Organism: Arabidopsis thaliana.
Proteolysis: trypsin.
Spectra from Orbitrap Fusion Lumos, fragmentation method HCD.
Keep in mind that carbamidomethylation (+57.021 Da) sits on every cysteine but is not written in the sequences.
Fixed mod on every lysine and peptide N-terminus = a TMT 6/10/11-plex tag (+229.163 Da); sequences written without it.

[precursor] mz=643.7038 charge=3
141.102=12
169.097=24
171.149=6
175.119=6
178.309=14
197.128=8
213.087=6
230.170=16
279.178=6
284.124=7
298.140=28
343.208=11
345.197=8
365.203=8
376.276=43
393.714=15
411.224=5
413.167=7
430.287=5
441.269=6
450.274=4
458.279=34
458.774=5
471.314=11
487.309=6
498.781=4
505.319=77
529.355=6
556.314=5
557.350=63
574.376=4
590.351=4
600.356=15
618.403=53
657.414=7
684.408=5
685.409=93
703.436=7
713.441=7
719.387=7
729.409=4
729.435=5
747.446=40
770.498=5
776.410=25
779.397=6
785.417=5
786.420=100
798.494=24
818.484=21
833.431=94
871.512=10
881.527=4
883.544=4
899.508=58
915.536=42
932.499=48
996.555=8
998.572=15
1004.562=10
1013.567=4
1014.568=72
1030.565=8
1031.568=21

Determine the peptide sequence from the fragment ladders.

Precursor m/z 643.7038 at 3+ works out to 1928.090 Da neutral mass.

y ladder, starting at 19.018 for water plus a proton, read from the C-terminus:
y1 376.276: +357.258 = K(+229.16)
y2 505.319: +129.043 = E
y3 618.403: +113.084 = L/I
y4 747.446: +129.043 = E
y5 818.484: +71.038 = A
y6 915.536: +97.052 = P
y7 1030.565: +115.029 = D
Subtract the last y ion from the whole peptide (MH+): 898.53 = unidentified residues

From a start of one proton (1.007), the b ions read from the N-terminal end:
b1 345.197: +344.190 = D with the terminal +229.16
b2 458.279: +113.082 = L/I
b3 557.350: +99.071 = V
b4 685.409: +128.059 = Q
b5 798.494: +113.085 = L/I
b7 1014.568: +216.074 = a gap consistent with D + T, or E + S

The complement of y 1030.565 lies 101.05 from b 798.494: T

DLVQITDPAEIEK matches; calculated mass 1928.087 Da. The steps do not tell L from I, so the letters chosen there are not shown by the ladders.

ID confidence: 0.99
Explained peaks: 141.102 internal PA-CO | 169.097 internal PA | 213.087 internal DP | 230.170 whole tag | 284.124 internal DPA | 298.140 internal PAE | 345.197 b1 | 376.276 y1 | 411.224 internal PAEI | 413.167 internal DPAE | 430.287 a2 | 458.279 b2 | 487.309 y2-H2O | 505.319 y2 | 529.355 a3 | 557.350 b3 | 618.403 y3 | 657.414 a4 | 685.409 b4 | 729.435 y4-H2O | 747.446 y4 | 770.498 a5 | 798.494 b5 | 818.484 y5 | 881.527 b6-H2O | 915.536 y6 | 996.555 b7-H2O | 1014.568 b7 | 1030.565 y7